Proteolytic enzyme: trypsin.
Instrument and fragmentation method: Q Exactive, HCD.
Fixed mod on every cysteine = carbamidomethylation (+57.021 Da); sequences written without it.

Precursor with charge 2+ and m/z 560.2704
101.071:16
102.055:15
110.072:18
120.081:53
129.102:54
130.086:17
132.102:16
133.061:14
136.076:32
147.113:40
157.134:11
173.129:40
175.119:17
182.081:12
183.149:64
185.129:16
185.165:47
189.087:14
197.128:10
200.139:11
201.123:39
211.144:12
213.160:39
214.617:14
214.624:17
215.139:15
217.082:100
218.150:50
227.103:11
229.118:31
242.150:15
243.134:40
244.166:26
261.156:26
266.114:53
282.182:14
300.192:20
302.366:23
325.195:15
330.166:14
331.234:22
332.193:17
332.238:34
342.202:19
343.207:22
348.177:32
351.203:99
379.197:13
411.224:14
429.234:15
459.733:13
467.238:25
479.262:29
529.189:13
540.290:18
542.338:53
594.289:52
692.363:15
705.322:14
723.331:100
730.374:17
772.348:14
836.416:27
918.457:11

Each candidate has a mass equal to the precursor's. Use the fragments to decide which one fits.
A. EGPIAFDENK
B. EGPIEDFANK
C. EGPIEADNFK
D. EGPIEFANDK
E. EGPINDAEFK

B, which is EGPIEDFANK. The counts of b and y ions that match are 5 for A, 8 for B, 5 for C, 5 for D and 4 for E.

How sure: 99%
Explained peaks: 147.113 [y1]; 261.156 [y2]; 332.193 [y3]; 479.262 [y4]; 594.289 [y5]; 723.331 [y6]; 836.416 [y7]; 467.238 [y8^2]; 129.102 [y1-H2O]; 130.086 [y1-NH3]; 705.322 [y6-H2O]; 266.114 [b3-H2O]; 379.197 [b4-H2O]; 102.055 [a1]; 120.081 [imm(F)]